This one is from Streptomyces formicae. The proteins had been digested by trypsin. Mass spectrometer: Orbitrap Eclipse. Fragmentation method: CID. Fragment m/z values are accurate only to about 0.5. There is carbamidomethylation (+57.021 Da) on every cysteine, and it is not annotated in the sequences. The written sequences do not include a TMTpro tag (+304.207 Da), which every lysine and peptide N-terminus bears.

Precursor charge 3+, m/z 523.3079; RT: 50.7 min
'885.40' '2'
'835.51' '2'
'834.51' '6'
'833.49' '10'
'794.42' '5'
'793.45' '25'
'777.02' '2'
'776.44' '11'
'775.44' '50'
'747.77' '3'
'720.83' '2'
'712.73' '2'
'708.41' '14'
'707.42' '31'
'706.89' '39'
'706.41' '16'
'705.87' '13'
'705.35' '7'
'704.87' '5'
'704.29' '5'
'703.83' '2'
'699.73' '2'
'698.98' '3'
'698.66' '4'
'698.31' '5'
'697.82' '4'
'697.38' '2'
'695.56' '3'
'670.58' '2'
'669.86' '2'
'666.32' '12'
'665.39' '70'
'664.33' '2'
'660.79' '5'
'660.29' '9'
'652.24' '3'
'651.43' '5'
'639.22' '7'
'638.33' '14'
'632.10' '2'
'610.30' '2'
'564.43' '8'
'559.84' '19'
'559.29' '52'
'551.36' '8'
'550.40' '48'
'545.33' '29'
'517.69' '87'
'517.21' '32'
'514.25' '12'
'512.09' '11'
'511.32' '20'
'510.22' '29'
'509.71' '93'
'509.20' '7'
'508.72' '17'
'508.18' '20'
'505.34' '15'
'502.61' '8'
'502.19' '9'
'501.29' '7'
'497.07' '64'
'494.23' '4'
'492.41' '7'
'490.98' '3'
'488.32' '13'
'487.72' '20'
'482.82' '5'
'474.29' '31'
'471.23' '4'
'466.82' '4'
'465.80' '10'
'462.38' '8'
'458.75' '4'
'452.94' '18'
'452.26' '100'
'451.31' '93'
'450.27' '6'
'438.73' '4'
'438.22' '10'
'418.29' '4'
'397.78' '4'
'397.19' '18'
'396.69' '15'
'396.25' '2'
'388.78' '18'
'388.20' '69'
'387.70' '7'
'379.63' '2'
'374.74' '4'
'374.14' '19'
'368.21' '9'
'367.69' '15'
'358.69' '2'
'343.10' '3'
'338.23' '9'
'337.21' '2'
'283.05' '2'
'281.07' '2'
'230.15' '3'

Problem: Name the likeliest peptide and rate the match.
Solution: LYGHQDVK
Certainty: 99%

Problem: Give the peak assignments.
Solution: 451.31 (y_1); 550.40 (y_2); 665.39 (y_3); 793.45 (y_4); 397.19 (y_4++); 465.80 (y_5++); 494.23 (y_6++); 418.29 (b_1); 638.33 (b_3); 775.44 (b_4); 388.20 (b_4++); 452.26 (b_5++); 509.71 (b_6++); 559.29 (b_7++); 517.69 (prec-H2O+++); 551.36 (y_2 isotope); 639.22 (b_3 isotope); 666.32 (y_3 isotope); 776.44 (b_4 isotope); 794.42 (y_4 isotope)